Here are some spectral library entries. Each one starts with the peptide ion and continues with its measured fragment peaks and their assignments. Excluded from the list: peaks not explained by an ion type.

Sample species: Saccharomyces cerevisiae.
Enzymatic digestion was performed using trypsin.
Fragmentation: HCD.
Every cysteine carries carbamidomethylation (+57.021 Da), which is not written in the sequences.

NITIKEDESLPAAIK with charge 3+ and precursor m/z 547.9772
mz[102.056] = 12 <E immonium>, mz[129.103] = 100 <y1-H2O>, mz[130.087] = 10 <y1-NH3>, mz[147.114] = 23 <y1>, mz[200.141] = 70 <a2>, mz[228.136] = 15 <b2>,
mz[250.168] = 12 <y5^2>, mz[260.199] = 7 <y2>, mz[499.328] = 43 <y5>, mz[600.829] = 33 <y11^2>, mz[657.375] = 6 <y12^2>, mz[681.435] = 11 <y7-H2O>,
mz[699.446] = 8 <y7>, mz[707.898] = 28 <y13^2>, mz[739.400] = 17 <b14-H2O^2>, mz[764.446] = 15 <y14^2>, mz[943.513] = 9 <y9>, mz[1072.560] = 13 <y10>,
mz[1200.650] = 8 <y11>
Confidence: very high